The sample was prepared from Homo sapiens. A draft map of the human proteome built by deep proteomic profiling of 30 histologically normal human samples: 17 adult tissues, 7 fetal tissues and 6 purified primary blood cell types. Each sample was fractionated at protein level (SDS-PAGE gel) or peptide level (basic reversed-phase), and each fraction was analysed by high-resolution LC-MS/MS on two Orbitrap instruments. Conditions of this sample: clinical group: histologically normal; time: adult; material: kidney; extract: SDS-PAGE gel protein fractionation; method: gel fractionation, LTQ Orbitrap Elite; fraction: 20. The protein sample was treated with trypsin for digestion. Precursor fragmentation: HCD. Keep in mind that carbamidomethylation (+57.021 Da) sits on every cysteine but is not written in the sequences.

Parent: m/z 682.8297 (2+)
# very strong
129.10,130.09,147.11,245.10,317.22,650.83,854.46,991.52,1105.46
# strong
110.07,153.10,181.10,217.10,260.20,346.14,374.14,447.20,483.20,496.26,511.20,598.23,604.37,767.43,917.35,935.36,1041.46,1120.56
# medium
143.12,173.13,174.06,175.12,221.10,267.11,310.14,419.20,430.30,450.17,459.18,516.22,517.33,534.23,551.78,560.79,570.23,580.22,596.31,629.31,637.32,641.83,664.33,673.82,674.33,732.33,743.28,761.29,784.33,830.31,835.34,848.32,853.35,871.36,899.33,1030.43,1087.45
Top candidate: (+42.01)-MAEHSYSSLGLK
ID confidence: confident
PTMs: acetylation on the N-terminus | Monoisotopic mass: 1363.6442 Da | Matched intensity: 75% | Bonds covered: 11 of 11 | Order not shown by the fragments: none
Ion assignments: 110.07 imm H; 129.10 y1-H2O; 130.09 y1-NH3; 147.11 y1; 174.06 b1; 217.10 a2; 245.10 b2; 260.20 y2; 267.11 int EH; 317.22 y3; 346.14 a3; 374.14 b3; 430.30 y4; 459.18 b8-H2O++; 483.20 a4; 496.26 y9++; 511.20 b4; 517.33 y5; 551.78 y10-H2O++; 560.79 y10++; 570.23 a5; 580.22 b5-H2O; 596.31 y11++; 598.23 b5; 604.37 y6; 673.82 precursor-H2O++; 674.33 precursor-H2O++ isotope; 743.28 b6-H2O; 761.29 b6; 767.43 y7; 830.31 b7-H2O; 848.32 b7; 854.46 y8; 917.35 b8-H2O; 935.36 b8; 991.52 y9; 1030.43 b9-H2O; 1087.45 b10-H2O; 1105.46 b10; 1120.56 y10